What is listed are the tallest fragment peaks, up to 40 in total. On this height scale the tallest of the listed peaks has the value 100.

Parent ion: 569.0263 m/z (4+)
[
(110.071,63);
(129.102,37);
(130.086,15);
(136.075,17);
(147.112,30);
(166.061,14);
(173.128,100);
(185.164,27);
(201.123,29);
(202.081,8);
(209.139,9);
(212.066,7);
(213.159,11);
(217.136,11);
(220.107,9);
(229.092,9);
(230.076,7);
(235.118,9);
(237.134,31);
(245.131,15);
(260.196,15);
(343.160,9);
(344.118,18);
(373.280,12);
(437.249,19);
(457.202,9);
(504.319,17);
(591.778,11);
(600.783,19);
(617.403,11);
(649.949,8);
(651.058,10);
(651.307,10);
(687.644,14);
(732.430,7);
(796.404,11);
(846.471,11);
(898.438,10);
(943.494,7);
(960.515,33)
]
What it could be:
1. LVLC(+57.02)ETYDHAM(+15.99)KPTATNHR, probability 45%
2. NNDHYEVNIEGNIC(+57.02)NLLIK selected as M+1, probability 30%
More than one sequence is compatible with the scan.
Neutral mass: 2272.076 Da
Labelled peaks (top candidate):
[
(110.071,63) immonium H;
(129.102,37) ?;
(130.086,15) ?;
(136.075,17) immonium Y;
(147.112,30) ?;
(166.061,14) ?;
(173.128,100) ?;
(185.164,27) a2;
(201.123,29) ?;
(202.081,8) ?;
(209.139,9) ?;
(212.066,7) ?;
(213.159,11) b2;
(217.136,11) ?;
(220.107,9) ?;
(229.092,9) ?;
(230.076,7) ?;
(235.118,9) ?;
(237.134,31) ?;
(245.131,15) ?;
(260.196,15) ?;
(343.160,9) ?;
(344.118,18) ?;
(373.280,12) ?;
(437.249,19) ?;
(457.202,9) ?;
(504.319,17) ?;
(591.778,11) ?;
(600.783,19) ?;
(617.403,11) ?;
(649.949,8) y16(3+);
(651.058,10) ?;
(651.307,10) ?;
(687.644,14) y17(3+);
(732.430,7) ?;
(796.404,11) y7;
(846.471,11) ?;
(898.438,10) ?;
(943.494,7) ?;
(960.515,33) ?
]

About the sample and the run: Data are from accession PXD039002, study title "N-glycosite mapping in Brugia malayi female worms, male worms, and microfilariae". The analysed material came from Brugia malayi. Conditions of this sample: material: whole worms; time: adult male; treatment: PNGase F deglycosylation in 18O water; extract: total tryptic peptides (no enrichment). Proteins were digested with trypsin. The experiment used Q Exactive as its mass spectrometer.